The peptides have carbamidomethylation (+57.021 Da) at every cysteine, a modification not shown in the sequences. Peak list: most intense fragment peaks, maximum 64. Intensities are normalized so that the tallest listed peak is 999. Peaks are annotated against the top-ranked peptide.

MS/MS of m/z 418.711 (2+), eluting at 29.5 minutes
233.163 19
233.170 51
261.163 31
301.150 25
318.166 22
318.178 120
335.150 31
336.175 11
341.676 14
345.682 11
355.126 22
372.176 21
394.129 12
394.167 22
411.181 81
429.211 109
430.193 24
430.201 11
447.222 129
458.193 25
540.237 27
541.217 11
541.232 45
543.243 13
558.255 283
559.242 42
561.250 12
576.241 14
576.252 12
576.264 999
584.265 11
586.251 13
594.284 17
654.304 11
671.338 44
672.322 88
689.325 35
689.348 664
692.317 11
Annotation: y3 +NGK (318.178); y4 +E (447.222); y5 +E (576.264); y6 +L (689.348); b2 +FL (261.163); y3-NH3 (301.150); y4-H2O (429.211); y4-NH3 (430.193); y5-H2O (558.255); y5-NH3 (559.242); y6-H2O (671.338); y6-NH3 (672.322); y6-H2O++ (336.175); a2 (233.163); LEE internal (372.176)
Sequence: FLEENGK
Est. probability: 99%
Monoisotopic mass: 835.4076 Da; Bond coverage: 4 of 6; Neutral mass: 835.407 Da; Order taken from the database: N5-K7

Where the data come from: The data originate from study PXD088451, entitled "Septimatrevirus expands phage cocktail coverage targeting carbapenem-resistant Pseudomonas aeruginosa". Protein cleavage by trypsin. Mass spectrometer used: timsTOF HT.